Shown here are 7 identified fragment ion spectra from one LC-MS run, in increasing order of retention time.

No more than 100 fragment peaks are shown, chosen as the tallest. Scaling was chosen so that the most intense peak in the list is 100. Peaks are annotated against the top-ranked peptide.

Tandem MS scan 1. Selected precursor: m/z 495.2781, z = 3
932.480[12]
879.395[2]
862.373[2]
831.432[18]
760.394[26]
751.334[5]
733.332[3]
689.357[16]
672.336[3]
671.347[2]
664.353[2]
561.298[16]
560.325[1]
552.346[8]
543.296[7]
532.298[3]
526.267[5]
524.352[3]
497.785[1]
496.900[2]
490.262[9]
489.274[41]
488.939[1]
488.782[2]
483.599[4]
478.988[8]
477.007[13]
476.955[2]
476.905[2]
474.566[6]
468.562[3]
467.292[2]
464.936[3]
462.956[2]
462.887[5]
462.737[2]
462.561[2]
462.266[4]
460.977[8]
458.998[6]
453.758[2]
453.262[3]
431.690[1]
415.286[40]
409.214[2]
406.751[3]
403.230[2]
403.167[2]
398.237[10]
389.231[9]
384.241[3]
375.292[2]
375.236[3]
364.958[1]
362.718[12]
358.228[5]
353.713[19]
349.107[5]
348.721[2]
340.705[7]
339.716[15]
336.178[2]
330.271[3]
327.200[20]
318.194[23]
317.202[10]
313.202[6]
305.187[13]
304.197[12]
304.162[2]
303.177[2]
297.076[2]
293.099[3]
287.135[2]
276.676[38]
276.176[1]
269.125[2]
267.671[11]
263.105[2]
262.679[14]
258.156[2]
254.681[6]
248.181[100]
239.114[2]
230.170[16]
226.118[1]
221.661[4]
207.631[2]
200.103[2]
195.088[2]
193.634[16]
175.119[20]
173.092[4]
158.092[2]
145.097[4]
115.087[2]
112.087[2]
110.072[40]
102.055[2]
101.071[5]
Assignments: {"101.071": "imm(Q)", "102.055": "imm(E)", "110.072": "imm(H)", "112.087": "imm(R-NH3)", "145.097": "int(TA-CO)", "158.092": "y1-NH3", "173.092": "int(TA)", "175.119": "y1", "195.088": "int(GH)", "200.103": "int(AQ)", "230.170": "cleaved tag", "239.114": "int(HT)", "267.671": "b3-H2O 2+", "276.676": "b3 2+", "287.135": "y2-NH3", "304.162": "y2", "318.194": "b4-H2O 2+", "327.200": "b4 2+", "330.271": "a1", "336.178": "y6-H2O 2+", "353.713": "b5-H2O 2+", "362.718": "b5 2+", "389.231": "b6-H2O 2+", "398.237": "b6 2+", "403.230": "y3", "415.286": "b2", "453.262": "b7-H2O 2+", "453.758": "b7-NH3 2+", "462.266": "b7 2+", "488.782": "b8-H2O 2+", "489.274": "p-H2O 3+", "490.262": "y4", "497.785": "b8 2+", "524.352": "a3", "526.267": "y10-H2O 2+", "532.298": "b9-H2O 2+", "552.346": "b3", "561.298": "y5", "671.347": "y6-H2O", "672.336": "y6-NH3", "689.357": "y6", "760.394": "y7", "831.432": "y8", "932.480": "y9"}
First choice: K(+229.16)GHTAAQASVER (confidence 0.90) / (+229.16)-KGHTAAQASVER (confidence 0.10)
Error: +1.3 ppm
Precursor neutral mass: 1482.812 Da
Residues whose order the peaks leave open: K1-G2

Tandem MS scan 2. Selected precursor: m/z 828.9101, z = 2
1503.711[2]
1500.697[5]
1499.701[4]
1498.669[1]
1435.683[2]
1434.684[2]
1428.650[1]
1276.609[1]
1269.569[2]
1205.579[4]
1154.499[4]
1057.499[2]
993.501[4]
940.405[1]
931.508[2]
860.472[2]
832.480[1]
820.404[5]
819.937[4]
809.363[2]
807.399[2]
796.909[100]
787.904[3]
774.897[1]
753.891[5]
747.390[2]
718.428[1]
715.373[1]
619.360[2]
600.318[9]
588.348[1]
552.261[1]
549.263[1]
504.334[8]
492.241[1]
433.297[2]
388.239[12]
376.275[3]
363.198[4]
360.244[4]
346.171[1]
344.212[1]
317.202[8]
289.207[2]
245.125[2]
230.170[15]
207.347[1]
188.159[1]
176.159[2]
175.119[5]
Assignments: {"175.119": "y1", "230.170": "cleaved tag", "245.125": "y2-NH3", "289.207": "a1", "317.202": "b1", "346.171": "y3-NH3", "360.244": "a2", "363.198": "y3", "388.239": "b2", "492.241": "y4", "600.318": "b4", "747.390": "b5", "796.909": "p-CH4SO 2+", "832.480": "a6", "860.472": "b6", "931.508": "b7", "993.501": "y9-CH4SO", "1057.499": "y9", "1205.579": "y11-CH4SO", "1269.569": "y11", "1276.609": "b10-H2O"}
First choice: (+229.16)-SAPDFIASM(+15.99)ETSR (confidence 0.99)
Error: +1.7 ppm
Protein: Aminotransferase class V-fold PLP-dependent enzyme (E8L03_05580, A0ABX6NCW0)
Taxon: Oceanidesulfovibrio marinus
Precursor neutral mass: 1655.806 Da
Residues whose order the peaks leave open: P3-D4, S8-M9, T11-S12

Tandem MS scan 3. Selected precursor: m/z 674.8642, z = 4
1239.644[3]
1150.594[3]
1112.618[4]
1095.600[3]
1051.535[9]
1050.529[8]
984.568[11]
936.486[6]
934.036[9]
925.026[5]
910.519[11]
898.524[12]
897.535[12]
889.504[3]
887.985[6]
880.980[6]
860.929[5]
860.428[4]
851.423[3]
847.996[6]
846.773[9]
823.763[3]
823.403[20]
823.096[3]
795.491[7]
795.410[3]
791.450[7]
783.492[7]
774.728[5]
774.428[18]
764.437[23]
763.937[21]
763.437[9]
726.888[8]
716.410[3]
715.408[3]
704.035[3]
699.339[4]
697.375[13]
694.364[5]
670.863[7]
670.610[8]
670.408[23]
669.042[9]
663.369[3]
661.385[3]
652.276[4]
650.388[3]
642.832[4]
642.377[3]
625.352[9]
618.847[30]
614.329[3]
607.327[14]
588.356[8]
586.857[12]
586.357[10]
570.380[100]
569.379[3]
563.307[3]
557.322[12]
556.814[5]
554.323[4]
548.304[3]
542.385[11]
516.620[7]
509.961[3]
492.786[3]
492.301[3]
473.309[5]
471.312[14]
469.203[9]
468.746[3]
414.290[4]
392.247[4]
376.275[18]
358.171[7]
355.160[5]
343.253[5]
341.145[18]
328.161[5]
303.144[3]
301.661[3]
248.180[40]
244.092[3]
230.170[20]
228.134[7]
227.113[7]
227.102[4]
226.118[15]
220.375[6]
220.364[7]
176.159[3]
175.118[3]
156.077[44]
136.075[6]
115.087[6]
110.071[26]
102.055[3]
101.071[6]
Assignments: {"101.071": "imm(Q)", "102.055": "imm(E)", "136.075": "imm(Y)", "230.170": "cleaved tag", "376.275": "y1", "473.309": "y4 2+", "492.301": "b2", "516.620": "y9 3+", "586.357": "y6 2+", "586.857": "y6 2+ isotope", "588.356": "y3", "607.327": "b3", "625.352": "y12 3+", "650.388": "y7 2+", "670.610": "p-NH3 4+", "670.863": "p-NH3 4+ isotope", "694.364": "b4", "697.375": "y14 3+", "774.428": "y9 2+", "795.410": "a5", "823.403": "b5", "880.980": "y11 2+", "936.486": "b6", "1050.529": "b7", "1051.535": "b7 isotope"}
First choice: (+229.16)-YVDSEINVPEQPEK(+229.16)PDK(+229.16) with a sodium ion in place of a proton (+21.982 Da); the site is not settled (confidence 0.90)
Protein: DNA-directed RNA polymerase subunit beta' (rpoC, A0A6P1ZI03)
Taxon: Oceanidesulfovibrio marinus
Precursor neutral mass: 2695.428 Da

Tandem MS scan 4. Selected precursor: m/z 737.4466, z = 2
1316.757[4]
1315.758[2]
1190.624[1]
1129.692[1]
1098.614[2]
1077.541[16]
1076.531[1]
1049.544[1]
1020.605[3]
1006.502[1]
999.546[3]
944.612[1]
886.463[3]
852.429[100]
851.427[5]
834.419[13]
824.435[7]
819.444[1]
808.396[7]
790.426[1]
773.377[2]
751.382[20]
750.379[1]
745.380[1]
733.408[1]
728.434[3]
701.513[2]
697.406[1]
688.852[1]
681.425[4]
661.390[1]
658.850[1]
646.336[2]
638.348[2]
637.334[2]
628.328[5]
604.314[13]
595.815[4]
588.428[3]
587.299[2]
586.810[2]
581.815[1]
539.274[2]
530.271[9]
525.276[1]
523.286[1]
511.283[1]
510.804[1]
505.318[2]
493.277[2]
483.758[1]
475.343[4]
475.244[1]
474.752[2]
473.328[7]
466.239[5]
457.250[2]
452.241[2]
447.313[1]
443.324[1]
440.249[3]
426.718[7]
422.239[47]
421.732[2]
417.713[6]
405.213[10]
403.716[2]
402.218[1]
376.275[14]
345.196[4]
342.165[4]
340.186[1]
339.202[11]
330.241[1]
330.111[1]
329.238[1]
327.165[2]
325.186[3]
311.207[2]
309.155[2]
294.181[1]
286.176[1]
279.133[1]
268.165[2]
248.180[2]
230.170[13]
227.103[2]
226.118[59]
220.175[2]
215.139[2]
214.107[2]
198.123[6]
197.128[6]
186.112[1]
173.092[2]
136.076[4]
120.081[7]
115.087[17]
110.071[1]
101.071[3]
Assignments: {"101.071": "imm(Q)", "230.170": "cleaved tag", "345.196": "b1", "376.275": "y1", "402.218": "b2", "475.343": "y2", "587.299": "b4", "588.428": "y3", "701.513": "y4", "728.434": "p-H2O 2+", "745.380": "a5", "773.377": "b5", "886.463": "b6", "944.612": "y6", "999.546": "b7", "1098.614": "b8", "1129.692": "y8"}
First choice: (+229.16)-N(+0.98)GQGWLIVK(+229.16) (confidence 0.90)
Error: +2.0 ppm
Protein: SnoaL-like domain-containing protein (DQK91_06425, A0A6P1ZIA6)
Taxon: Oceanidesulfovibrio marinus
Precursor neutral mass: 1472.879 Da
Residues whose order the peaks leave open: none

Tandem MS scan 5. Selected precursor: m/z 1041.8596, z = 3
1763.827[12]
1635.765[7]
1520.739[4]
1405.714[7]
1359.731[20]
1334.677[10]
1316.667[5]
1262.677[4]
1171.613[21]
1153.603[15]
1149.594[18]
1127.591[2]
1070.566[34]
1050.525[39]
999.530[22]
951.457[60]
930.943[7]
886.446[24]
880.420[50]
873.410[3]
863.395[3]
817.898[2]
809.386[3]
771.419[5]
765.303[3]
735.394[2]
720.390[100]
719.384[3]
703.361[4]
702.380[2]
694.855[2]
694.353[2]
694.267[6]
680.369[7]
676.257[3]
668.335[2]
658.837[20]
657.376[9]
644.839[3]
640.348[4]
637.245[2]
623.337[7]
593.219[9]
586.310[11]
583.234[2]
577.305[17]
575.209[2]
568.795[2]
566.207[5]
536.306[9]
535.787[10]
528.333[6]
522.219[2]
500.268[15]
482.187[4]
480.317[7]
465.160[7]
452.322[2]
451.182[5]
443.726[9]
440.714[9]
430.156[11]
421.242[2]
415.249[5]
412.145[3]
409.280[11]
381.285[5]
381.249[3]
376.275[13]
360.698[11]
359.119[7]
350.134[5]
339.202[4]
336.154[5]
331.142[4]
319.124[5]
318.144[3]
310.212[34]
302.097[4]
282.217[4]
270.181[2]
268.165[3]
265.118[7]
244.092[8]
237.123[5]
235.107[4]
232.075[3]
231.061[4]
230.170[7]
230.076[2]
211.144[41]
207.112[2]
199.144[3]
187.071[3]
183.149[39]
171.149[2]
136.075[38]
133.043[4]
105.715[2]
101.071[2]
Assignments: {"101.071": "imm(Q)", "133.043": "imm(C(cam))", "136.075": "imm(Y)", "171.149": "int(VV-CO)", "183.149": "int(PI-CO)", "187.071": "int(AD)", "199.144": "int(VV)", "207.112": "int(YA-CO)", "211.144": "int(PI)", "230.076": "int(ND)", "230.170": "cleaved tag", "231.061": "int(DD)", "232.075": "int(AC(+57.02))", "235.107": "int(YA)", "237.123": "int(TY-CO)", "244.092": "int(EN)", "265.118": "int(TY)", "270.181": "int(VVA)", "302.097": "int(ADD)", "310.212": "int(PIV)", "318.144": "int(ATY-H2O)", "331.142": "int(VAC(+57.02))", "336.154": "int(ATY)", "339.202": "int(QPI)", "350.134": "int(YAD)", "359.119": "int(END)", "360.698": "y4 2+", "376.275": "y1", "409.280": "int(PIVV)", "415.249": "b2", "430.156": "int(ADDQ)", "440.714": "y5 2+", "451.182": "int(TYAD)", "465.160": "int(YADD)", "480.317": "int(PIVVA)", "528.333": "b3", "536.306": "y2", "623.337": "y3", "640.348": "b4-NH3", "657.376": "b4", "680.369": "y10 2+", "702.380": "y4-H2O", "703.361": "y4-NH3", "720.390": "y4", "735.394": "y11-H2O 2+", "771.419": "b5", "863.395": "y5-NH3", "880.420": "y5", "886.446": "b6", "951.457": "y6", "999.530": "b7", "1050.525": "y7", "1070.566": "b8", "1149.594": "y8", "1153.603": "b9-H2O", "1171.613": "b9", "1262.677": "y9", "1316.667": "b10-H2O", "1334.677": "b10", "1359.731": "y10", "1405.714": "b11", "1520.739": "b12", "1635.765": "b13", "1763.827": "b14"}
First choice: (+229.16)-GQLENDLATYADDQPIVVAC(+57.02)PSC(+57.02)K(+229.16) selected as M+1 (confidence 0.99)
Precursor neutral mass: 3122.557 Da (M+1 peak)
Residues whose order the peaks leave open: G1-Q2

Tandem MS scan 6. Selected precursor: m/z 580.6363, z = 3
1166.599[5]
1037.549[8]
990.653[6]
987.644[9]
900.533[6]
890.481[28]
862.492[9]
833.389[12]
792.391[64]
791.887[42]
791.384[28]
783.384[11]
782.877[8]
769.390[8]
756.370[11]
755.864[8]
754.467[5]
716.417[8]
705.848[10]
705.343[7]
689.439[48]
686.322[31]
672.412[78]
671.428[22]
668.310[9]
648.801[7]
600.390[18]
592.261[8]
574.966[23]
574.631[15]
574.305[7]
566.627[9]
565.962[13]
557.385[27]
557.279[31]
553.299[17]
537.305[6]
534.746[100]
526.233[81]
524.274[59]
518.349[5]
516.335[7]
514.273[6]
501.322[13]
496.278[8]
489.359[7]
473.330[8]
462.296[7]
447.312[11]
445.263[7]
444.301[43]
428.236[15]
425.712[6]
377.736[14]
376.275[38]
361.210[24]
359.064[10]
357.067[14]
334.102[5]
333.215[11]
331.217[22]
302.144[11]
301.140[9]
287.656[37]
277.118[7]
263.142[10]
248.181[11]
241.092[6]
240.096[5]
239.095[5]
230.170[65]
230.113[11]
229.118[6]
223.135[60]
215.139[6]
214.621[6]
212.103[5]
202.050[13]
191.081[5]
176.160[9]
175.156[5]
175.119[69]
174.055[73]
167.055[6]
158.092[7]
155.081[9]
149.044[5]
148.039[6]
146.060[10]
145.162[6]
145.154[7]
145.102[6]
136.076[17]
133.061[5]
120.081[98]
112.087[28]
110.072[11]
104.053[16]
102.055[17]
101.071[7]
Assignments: {"102.055": "imm(E)", "112.087": "imm(R-NH3)", "120.081": "imm(F)", "158.092": "y1-NH3", "175.119": "y1", "214.621": "y3-NH3 2+", "223.135": "y3 2+", "229.118": "int(LD)", "230.170": "cleaved tag", "277.118": "int(FE)", "287.656": "y4 2+", "331.217": "b1", "334.102": "int(DW(+31.99))", "425.712": "y6 2+", "428.236": "y3-NH3", "444.301": "b2", "445.263": "y3", "526.233": "y7-NH3 2+", "534.746": "y7 2+", "557.279": "y4-NH3", "557.385": "b3", "574.305": "y4", "574.631": "p-H2O 3+", "574.966": "p-H2O 3+ isotope", "592.261": "y8 2+", "648.801": "y9 2+", "672.412": "b4", "686.322": "y5-NH3", "705.343": "y10 2+", "705.848": "y10 2+ isotope", "833.389": "y6-NH3", "862.492": "a5", "890.481": "b5", "1037.549": "b6", "1166.599": "b7"}
First choice: (+229.16)-TLLDW(+31.99)FEENRR (confidence 0.90)
Error: +1.7 ppm
Protein: Adenine DNA glycosylase (mutY, A0ABX6NHL4)
Taxon: Oceanidesulfovibrio marinus
Precursor neutral mass: 1738.887 Da
Residues whose order the peaks leave open: N9-R10

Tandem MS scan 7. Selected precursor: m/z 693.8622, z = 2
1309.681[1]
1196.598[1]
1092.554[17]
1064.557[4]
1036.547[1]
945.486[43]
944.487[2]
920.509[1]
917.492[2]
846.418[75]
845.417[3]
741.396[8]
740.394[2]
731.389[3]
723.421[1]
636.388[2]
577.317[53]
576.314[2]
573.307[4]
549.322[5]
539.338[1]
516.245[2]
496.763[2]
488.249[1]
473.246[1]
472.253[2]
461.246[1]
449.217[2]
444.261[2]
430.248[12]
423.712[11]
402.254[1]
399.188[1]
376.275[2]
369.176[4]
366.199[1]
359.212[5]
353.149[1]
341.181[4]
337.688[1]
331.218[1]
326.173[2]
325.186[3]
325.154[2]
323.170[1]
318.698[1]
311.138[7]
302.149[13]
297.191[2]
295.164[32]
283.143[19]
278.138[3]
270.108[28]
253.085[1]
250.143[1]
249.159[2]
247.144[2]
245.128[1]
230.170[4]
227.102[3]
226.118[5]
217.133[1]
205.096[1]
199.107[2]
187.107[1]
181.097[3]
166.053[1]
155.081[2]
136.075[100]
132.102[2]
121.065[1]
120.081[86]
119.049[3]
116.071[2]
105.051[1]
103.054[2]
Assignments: {"120.081": "imm(F)", "132.102": "y1", "136.075": "imm(Y)", "155.081": "int(PG)", "217.133": "int(FP-CO)", "230.170": "cleaved tag", "245.128": "int(FP)", "247.144": "int(VF)", "270.108": "int(PGD)", "283.143": "int(FY-CO)", "295.164": "y2", "302.149": "int(FPG)", "311.138": "int(FY)", "331.218": "a1", "359.212": "b1", "369.176": "int(PGDV)", "402.254": "a2", "430.248": "b2", "516.245": "int(PGDVF)", "549.322": "a3", "577.317": "b3", "731.389": "b5", "846.418": "b6", "917.492": "a7", "945.486": "b7", "1064.557": "a8", "1092.554": "b8"}
First choice: (+229.16)-EAFPGDVFYL (confidence 0.99)
Error: +2.0 ppm
Protein: ATP synthase subunit alpha (atpA, A0A6P1ZNI9)
Taxon: Oceanidesulfovibrio marinus
Precursor neutral mass: 1385.710 Da
Residues whose order the peaks leave open: P4-G5

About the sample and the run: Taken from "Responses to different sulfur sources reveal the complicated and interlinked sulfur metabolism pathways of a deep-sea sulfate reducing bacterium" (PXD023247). The sample was sourced from Oceanidesulfovibrio marinus. A sulfate-reducing bacterium isolated from deep-sea cold seep sediment was grown in sulfate-reducing medium with different added sulfur sources (sulfate, thiosulfate, sulfite, sulfide) or incubated in situ at a cold seep versus the laboratory, and its proteome was compared by TMT-labelled quantitative proteomics. The runs are high-pH reverse-phase fractions of a pooled TMT-labelled peptide mixture. Conditions of this sample: run type: fraction series; strain: CS1; material: cells. Protease: trypsin. Fragmentation: HCD; instrument: Q Exactive Plus.